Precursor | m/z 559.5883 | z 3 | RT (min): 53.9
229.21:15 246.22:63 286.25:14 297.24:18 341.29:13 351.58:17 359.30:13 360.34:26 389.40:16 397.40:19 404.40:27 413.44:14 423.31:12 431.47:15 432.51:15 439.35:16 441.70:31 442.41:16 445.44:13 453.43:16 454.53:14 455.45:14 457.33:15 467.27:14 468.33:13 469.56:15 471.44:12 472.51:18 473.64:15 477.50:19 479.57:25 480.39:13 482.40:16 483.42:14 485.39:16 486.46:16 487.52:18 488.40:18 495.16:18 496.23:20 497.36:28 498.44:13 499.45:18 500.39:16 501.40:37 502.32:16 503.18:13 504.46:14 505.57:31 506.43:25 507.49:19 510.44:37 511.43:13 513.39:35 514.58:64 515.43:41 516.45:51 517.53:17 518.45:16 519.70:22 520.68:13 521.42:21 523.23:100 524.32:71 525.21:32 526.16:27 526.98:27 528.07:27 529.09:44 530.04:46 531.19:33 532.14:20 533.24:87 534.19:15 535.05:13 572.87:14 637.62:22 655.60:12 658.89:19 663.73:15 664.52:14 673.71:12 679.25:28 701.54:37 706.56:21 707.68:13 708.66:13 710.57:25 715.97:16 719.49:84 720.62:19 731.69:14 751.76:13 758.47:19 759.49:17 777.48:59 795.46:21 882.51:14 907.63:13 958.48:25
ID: (+57.02)-TVSEYSAYWEQTR [0.70]; alternatively TVSE(+57.02)YSAYWEQTR [0.15]
Observed mass: 1675.743 Da
Annotated peaks (first sequence): y3 = 404.40, y4 = 533.24, y5 = 719.49, y6 = 882.51, y6^2 = 441.70, y7^2 = 477.50, y11^2 = 710.57, b7 = 795.46, b8 = 958.48, b9^2 = 572.87, b11^2 = 701.54, y4 iso1 = 534.19, y5 iso1 = 720.62

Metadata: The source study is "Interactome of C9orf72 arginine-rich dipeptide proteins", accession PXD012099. Source organism: Drosophila melanogaster. Conditions of this sample: material: brain (adult neurons); genotype: elavGS-driven polyGR (90-100 repeats) with GSTAP tag; treatment: bait: polyGR; extract: tandem affinity purification (GSTAP). The protein sample was treated with trypsin for digestion. Which instrument and fragmentation? LTQ Orbitrap Velos and CID. Fragment tolerance: 0.5 m/z.